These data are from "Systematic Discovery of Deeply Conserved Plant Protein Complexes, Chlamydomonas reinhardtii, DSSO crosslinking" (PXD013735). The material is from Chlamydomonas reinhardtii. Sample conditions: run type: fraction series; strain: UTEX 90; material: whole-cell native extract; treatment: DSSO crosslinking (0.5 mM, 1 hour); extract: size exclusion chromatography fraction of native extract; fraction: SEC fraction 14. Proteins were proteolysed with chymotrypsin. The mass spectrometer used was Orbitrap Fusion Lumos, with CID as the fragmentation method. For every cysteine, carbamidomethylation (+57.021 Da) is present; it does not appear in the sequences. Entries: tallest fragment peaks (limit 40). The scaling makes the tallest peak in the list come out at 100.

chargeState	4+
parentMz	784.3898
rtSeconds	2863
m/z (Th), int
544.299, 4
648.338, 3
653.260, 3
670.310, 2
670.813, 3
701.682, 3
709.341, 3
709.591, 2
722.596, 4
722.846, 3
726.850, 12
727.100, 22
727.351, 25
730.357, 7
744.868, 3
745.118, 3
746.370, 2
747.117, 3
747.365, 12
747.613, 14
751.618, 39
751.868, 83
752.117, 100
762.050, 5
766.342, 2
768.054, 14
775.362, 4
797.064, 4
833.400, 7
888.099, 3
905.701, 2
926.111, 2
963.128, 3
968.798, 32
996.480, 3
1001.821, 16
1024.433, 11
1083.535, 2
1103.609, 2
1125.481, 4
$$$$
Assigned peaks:
730.36,b21+++
746.37,y8
768.05,b22+++
797.06,b23+++
833.40,y9
888.10,b26+++
926.11,b27+++
968.80,b29+++
1001.82,b30+++
Top candidate: GIKVRVDDATDKTQANTGACSISSDANGAVL (strong)
Modifications: only the fixed ones
Formula: C127H216N40O50S
Precursor neutral mass: 3133.530 Da
Specificity: one end was not made by the enzyme